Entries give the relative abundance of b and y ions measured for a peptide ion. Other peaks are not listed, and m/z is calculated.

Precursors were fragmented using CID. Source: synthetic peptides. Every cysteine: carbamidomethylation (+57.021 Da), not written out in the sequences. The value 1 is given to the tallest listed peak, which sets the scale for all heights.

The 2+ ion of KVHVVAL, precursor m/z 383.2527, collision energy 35
peak(132.102, 0.22) y1
peak(203.139, 0.52) y2
peak(228.171, 0.03) b2
peak(269.671, 0.02) y5++
peak(282.187, 0.12) b5++
peak(302.207, 0.08) y3
peak(317.705, 1.00) b6++
peak(365.230, 0.19) b3
peak(401.276, 0.07) y4
peak(464.298, 0.18) b4
peak(538.335, 0.08) y5
peak(563.366, 0.65) b5
peak(634.404, 0.37) b6
peak(637.403, 0.02) y6

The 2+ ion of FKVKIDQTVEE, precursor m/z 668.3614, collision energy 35
peak(276.171, 0.14) b2
peak(277.103, 0.13) y2
peak(375.239, 0.11) b3
peak(376.171, 0.06) y3
peak(430.255, 0.01) b7++
peak(477.219, 0.06) y4
peak(480.779, 0.05) b8++
peak(503.334, 0.12) b4
peak(530.313, 0.23) b9++
peak(594.827, 0.80) y10++
peak(605.278, 0.17) y5
peak(616.418, 0.24) b5
peak(720.305, 0.05) y6
peak(731.445, 0.33) b6
peak(833.389, 0.07) y7
peak(859.504, 0.24) b7
peak(960.551, 0.22) b8
peak(961.484, 0.24) y8
peak(1059.620, 1.00) b9
peak(1060.552, 0.80) y9
peak(1188.647, 0.06) y10

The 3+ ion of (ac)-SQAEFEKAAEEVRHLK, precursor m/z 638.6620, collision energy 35
peak(258.108, 0.06) b2
peak(260.197, 0.03) y2
peak(326.716, 0.05) y5++
peak(329.146, 0.09) b3
peak(391.238, 0.02) y6++
peak(397.256, 0.02) y3
peak(455.759, 0.01) y7++
peak(458.188, 0.08) b4
peak(491.277, 0.03) y8++
peak(526.796, 0.04) y9++
peak(553.357, 0.17) y4
peak(590.844, 0.41) y10++
peak(605.257, 0.02) b5
peak(652.425, 0.04) y5
peak(655.365, 0.11) y11++
peak(728.899, 1.00) y12++
peak(734.299, 0.02) b6
peak(759.365, 0.04) b13++
peak(781.468, 0.04) y6
peak(793.420, 0.55) y13++
peak(827.895, 0.22) b14++
peak(828.939, 0.98) y14++
peak(862.394, 0.02) b7
peak(884.437, 0.51) b15++
peak(892.968, 0.05) y15++
peak(910.510, 0.03) y7
peak(933.431, 0.03) b8
peak(981.548, 0.02) y8
peak(1004.468, 0.01) b9
peak(1052.585, 0.02) y9
peak(1133.511, 0.01) b10

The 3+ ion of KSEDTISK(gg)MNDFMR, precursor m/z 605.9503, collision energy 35
peak(175.119, 0.02) y1
peak(216.134, 0.01) b2
peak(227.118, 0.04) y3++
peak(306.159, 0.07) y2
peak(345.177, 0.02) b3
peak(381.187, 0.02) b7++
peak(407.173, 0.04) y6++
peak(453.228, 0.23) y3
peak(460.204, 0.11) b4
peak(502.256, 0.06) b8++
peak(528.242, 0.19) y7++
peak(561.251, 0.12) b5
peak(568.255, 1.00) y4
peak(571.758, 0.60) y8++
peak(624.798, 0.06) b10++
peak(628.300, 0.05) y9++
peak(674.336, 0.49) b6
peak(678.824, 0.08) y10++
peak(682.298, 0.67) y5
peak(736.337, 0.05) y11++
peak(755.846, 0.04) b12++
peak(761.368, 0.17) b7
peak(800.858, 0.03) y12++
peak(813.338, 0.51) y6
peak(821.366, 0.08) b13++
peak(844.374, 0.28) y13++
peak(1003.505, 0.04) b8
peak(1055.476, 0.03) y7
peak(1142.508, 0.05) y8

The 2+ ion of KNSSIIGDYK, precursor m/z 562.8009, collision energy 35
peak(243.145, 0.02) b2
peak(310.176, 0.69) y2
peak(425.203, 0.02) y3
peak(482.225, 0.11) y4
peak(530.293, 0.04) b5
peak(595.309, 0.08) y5
peak(643.377, 0.08) b6
peak(700.399, 0.01) b7
peak(708.393, 0.04) y6
peak(795.425, 0.05) y7
peak(815.426, 1.00) b8
peak(882.457, 0.17) y8
peak(978.489, 0.08) b9
peak(996.500, 0.52) y9

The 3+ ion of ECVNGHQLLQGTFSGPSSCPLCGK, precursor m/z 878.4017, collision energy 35
peak(364.165, 0.15) y3
peak(367.670, 0.02) y6++
peak(389.149, 0.04) b3
peak(411.186, 0.04) y7++
peak(413.169, 0.04) b7++
peak(454.702, 0.02) y8++
peak(469.711, 0.06) b8++
peak(477.249, 0.04) y4
peak(503.192, 0.33) b4
peak(526.253, 0.04) b9++
peak(531.739, 0.27) y10++
peak(560.213, 0.06) b5
peak(574.302, 0.62) y5
peak(575.255, 0.35) y11++
peak(590.282, 0.19) b10++
peak(618.793, 0.12) b11++
peak(648.789, 0.17) y12++
peak(669.317, 0.27) b12++
peak(697.272, 0.10) b6
peak(699.313, 0.10) y13++
peak(727.824, 0.23) y14++
peak(734.332, 0.73) y6
peak(742.851, 0.19) b13++
peak(786.367, 1.00) b14++
peak(791.853, 0.21) y15++
peak(814.878, 0.56) b15++
peak(821.364, 0.35) y7
peak(825.331, 0.38) b7
peak(848.395, 0.31) y16++
peak(863.404, 0.19) b16++
peak(904.937, 0.08) y17++
peak(906.920, 0.12) b17++
peak(908.396, 0.06) y8
peak(938.415, 0.12) b8
peak(950.436, 0.23) b18++
peak(968.966, 0.04) y18++
peak(1005.449, 0.81) y9
peak(1030.452, 0.44) b19++
peak(1037.496, 0.19) y19++
peak(1051.499, 0.21) b9
peak(1062.471, 0.77) y10
peak(1066.007, 0.10) y20++
peak(1078.978, 0.10) b20++
peak(1123.028, 0.08) y21++
peak(1135.520, 0.19) b21++
peak(1149.503, 0.65) y11
peak(1172.562, 0.04) y22++
peak(1179.557, 0.21) b10
peak(1215.535, 0.46) b22++
peak(1236.579, 0.12) b11
peak(1244.046, 0.06) b23++
peak(1252.578, 0.06) y23++
peak(1296.571, 0.12) y12
peak(1337.627, 0.06) b12
peak(1397.619, 0.04) y13
peak(1454.640, 0.08) y14
peak(1484.695, 0.06) b13
peak(1571.727, 0.08) b14
peak(1582.699, 0.04) y15
peak(1628.749, 0.12) b15